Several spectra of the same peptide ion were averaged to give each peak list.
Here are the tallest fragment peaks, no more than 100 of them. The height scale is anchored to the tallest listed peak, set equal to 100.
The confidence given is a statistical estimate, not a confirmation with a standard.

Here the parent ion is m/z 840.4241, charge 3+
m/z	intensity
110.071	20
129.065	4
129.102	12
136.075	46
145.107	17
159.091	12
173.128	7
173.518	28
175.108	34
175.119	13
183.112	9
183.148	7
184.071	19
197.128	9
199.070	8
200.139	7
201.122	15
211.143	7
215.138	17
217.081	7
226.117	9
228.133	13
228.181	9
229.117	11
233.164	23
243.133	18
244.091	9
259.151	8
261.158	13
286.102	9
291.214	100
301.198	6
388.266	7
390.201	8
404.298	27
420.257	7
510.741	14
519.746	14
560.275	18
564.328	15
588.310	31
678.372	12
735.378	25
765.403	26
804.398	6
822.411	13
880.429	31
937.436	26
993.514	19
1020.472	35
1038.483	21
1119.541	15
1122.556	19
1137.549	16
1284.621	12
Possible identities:
1. [iTRAQ4plex]-NLSEFSDTVFIEIDSNC[Carbamidomethyl]IK[iTRAQ4plex] (very high, 99%)
Chemical formula: C105[13C]6H175N25[15N]2O37S | Explained intensity: 65% | Protein match: Proliferating cell nuclear antigen 1 (PCNA1, P61074) | Location: 152-170 | Taxon: Plasmodium falciparum | Residues the ladder does not order: L2-E4
Ions assigned:
mz,ion
291.21,y1
404.30,y2
564.33,y3
678.37,y4
765.40,y5
880.43,y6
993.51,y7
1122.56,y8
259.15,b1
588.31,b4
735.38,b5
822.41,b6
937.44,b7
1038.48,b8
1137.55,b9
1284.62,b10
804.40,b6-18
1020.47,b8-18
1119.54,b9-18
173.13,LS-28 internal
183.11,LS-18 internal
199.07,SE-18 internal
201.12,LS internal
215.14,IE-28 internal
217.08,SE internal
229.12,ID internal
233.16,FI-28 internal
243.13,IE internal
261.16,FI internal
390.20,FIE internal
145.11,intact tag

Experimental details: This sample is of Plasmodium falciparum origin. The peptide ions were fragmented by HCD.